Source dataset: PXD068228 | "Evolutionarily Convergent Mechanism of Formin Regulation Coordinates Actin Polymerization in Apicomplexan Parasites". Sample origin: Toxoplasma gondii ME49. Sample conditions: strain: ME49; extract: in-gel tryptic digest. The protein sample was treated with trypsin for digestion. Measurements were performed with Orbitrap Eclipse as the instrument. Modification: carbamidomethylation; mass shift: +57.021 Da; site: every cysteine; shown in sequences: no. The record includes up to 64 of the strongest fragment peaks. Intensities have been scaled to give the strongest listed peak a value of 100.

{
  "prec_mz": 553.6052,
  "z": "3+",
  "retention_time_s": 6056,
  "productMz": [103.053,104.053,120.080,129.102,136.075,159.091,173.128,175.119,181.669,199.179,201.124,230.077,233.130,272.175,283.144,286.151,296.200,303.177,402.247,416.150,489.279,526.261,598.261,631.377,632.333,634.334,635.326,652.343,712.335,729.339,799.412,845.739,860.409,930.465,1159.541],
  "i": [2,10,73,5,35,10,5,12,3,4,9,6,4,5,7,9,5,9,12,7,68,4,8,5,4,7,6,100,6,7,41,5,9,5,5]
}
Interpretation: LSIWDNMFYSVQR
How sure: 0.99
Monoisotopic mass: 1657.7923 Da
Intensity explained: 83%
Bonds covered: 7 of 12
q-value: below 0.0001
Stretches of unproven order: L1-S2, I3-M7
Interpreted peaks:
mz,ion
104.053,imm. M
120.080,imm. F
136.075,imm. Y
159.091,imm. W
173.128,a2
175.119,y1
201.124,b2
230.077,internal DN
286.151,y2-17
296.200,b3-18
303.177,y2
402.247,y3
489.279,y4
634.334,y5-18
652.343,y5
712.335,b6-17
799.412,y6
860.409,b7